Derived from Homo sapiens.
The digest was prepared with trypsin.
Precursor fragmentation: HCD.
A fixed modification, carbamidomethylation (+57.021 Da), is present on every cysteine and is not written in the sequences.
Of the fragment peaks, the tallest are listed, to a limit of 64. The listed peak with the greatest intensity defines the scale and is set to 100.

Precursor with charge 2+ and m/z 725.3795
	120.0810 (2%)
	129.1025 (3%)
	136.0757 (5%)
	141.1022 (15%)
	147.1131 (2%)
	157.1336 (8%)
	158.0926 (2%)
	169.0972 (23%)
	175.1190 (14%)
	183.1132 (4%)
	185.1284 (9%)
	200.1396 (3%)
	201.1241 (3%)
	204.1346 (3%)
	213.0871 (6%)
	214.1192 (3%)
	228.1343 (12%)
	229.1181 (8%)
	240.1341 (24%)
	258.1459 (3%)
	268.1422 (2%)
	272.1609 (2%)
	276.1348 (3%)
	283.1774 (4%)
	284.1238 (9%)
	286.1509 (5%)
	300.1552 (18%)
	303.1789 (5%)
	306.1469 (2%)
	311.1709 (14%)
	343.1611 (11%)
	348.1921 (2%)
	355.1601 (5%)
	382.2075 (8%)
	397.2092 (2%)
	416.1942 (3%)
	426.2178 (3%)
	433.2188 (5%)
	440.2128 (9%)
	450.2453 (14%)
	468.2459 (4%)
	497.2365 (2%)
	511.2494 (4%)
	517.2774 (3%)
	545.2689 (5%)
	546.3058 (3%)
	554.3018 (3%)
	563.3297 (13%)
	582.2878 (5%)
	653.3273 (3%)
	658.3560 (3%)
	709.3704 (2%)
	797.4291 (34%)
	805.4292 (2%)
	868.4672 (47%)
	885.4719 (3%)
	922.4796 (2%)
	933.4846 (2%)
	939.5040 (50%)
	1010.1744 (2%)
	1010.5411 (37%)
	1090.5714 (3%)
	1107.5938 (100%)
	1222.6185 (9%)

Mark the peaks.
  175.1190 y1+ +R
  303.1789 y2+ +Q
  450.2453 y3+ +F
  563.3297 y4+ +L
  797.4291 y6+ +AY
  868.4672 y7+ +A
  939.5040 y8+ +A
  1010.5411 y9+ +A
  1107.5938 y10+ +P
  554.3018 y10++
  1222.6185 y11+ +D
  228.1343 b2+ +[+43.0058]-AL
  343.1611 b3+ +D
  440.2128 b4+ +P
  511.2494 b5+ +A
  582.2878 b6+ +A
  653.3273 b7+ +A
  158.0926 y1-NH3+
  286.1509 y2-NH3+
  433.2188 y3-NH3+
  546.3058 y4-NH3+
  709.3704 y5-NH3+
  922.4796 y8-NH3+
  1090.5714 y10-NH3+
  200.1396 a2+
  141.1022 internal PA-CO
  169.0972 internal PA
  201.1241 internal LD-CO
  213.0871 internal DP
  214.1192 internal AAA
  229.1181 internal LD
  240.1341 internal PAA
  276.1348 internal FQ
  284.1238 internal DPA
  306.1469 internal AAY
  311.1709 internal PAAA
  348.1921 internal AYL
  355.1601 internal DPAA
  382.2075 internal PAAAA
  397.2092 internal LDPA
  545.2689 internal PAAAAY
  120.0810 F immonium
  136.0757 Y immonium

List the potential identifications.
[+43.0058]-ALDPAAAAYLFQR
Probability correct: 0.99